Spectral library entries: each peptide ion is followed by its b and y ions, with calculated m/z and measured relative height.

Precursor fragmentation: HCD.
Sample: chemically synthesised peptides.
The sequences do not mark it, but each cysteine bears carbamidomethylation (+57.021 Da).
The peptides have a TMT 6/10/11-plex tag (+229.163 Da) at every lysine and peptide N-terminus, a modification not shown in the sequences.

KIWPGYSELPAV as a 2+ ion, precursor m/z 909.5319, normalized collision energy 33
    189.123 / 3 <y2+>
    286.176 / 41 <y3+>
    399.260 / 4 <y4+>
    587.428 / 9 <b1+>
    602.368 / 10 <b6++>
    645.884 / 18 <b7++>
    700.512 / 12 <b2+>
    710.405 / 100 <b8++>
    766.948 / 42 <b9++>
    815.474 / 2 <b10++>
    850.992 / 3 <b11++>
    886.591 / 18 <b3+>
    1040.666 / 1 <b5+>
    1203.729 / 3 <b6+>
    1290.761 / 2 <b7+>
    1419.804 / 11 <b8+>
    1532.888 / 8 <b9+>

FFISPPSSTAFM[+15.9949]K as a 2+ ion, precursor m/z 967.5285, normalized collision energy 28
    376.276 / 13 <y1+>
    377.239 / 36 <b1+>
    523.311 / 8 <y2+>
    524.307 / 46 <b2+>
    605.821 / 26 <y9++>
    637.391 / 71 <b3+>
    649.337 / 3 <y10++>
    670.380 / 5 <y3+>
    724.423 / 100 <b4+>
    741.417 / 3 <y4+>
    779.413 / 1 <y12++>
    821.476 / 1 <b5+>
    842.464 / 3 <y5+>
    929.496 / 2 <y6+>
    1005.561 / 2 <b7+>
    1113.581 / 4 <y8+>
    1193.640 / 2 <b9+>
    1210.634 / 32 <y9+>
    1264.677 / 2 <b10+>
    1297.666 / 17 <y10+>
    1410.750 / 4 <y11+>
    1411.746 / 3 <b11+>
    1557.818 / 3 <y12+>

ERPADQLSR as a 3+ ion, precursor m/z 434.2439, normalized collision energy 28
    175.119 / 19 <y1+>
    258.161 / 29 <b2++>
    262.151 / 8 <y2+>
    342.206 / 2 <b4++>
    359.213 / 3 <b1+>
    375.235 / 13 <y3+>
    393.709 / 6 <y7++>
    399.719 / 100 <b5++>
    463.748 / 21 <b6++>
    471.759 / 5 <y8++>
    503.294 / 44 <y4+>
    520.290 / 18 <b7++>
    563.806 / 26 <b8++>
    618.321 / 14 <y5+>
    689.358 / 3 <y6+>
    786.410 / 12 <y7+>

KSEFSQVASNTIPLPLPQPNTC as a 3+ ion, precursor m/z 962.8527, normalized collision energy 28
    179.048 / 6 <y1+>
    280.096 / 11 <y2+>
    394.139 / 4 <y3+>
    491.192 / 85 <y4+>
    632.869 / 7 <b7++>
    668.387 / 12 <b8++>
    711.903 / 5 <b9++>
    716.303 / 54 <y6+>
    768.925 / 19 <b10++>
    819.449 / 66 <b11++>
    875.991 / 100 <b12++>
    924.517 / 6 <b13++>
    926.440 / 22 <y8+>
    981.059 / 31 <b14++>
    1086.127 / 22 <b16++>
    1136.577 / 23 <y10+>
    1198.683 / 9 <b18++>
    1750.974 / 7 <b12+>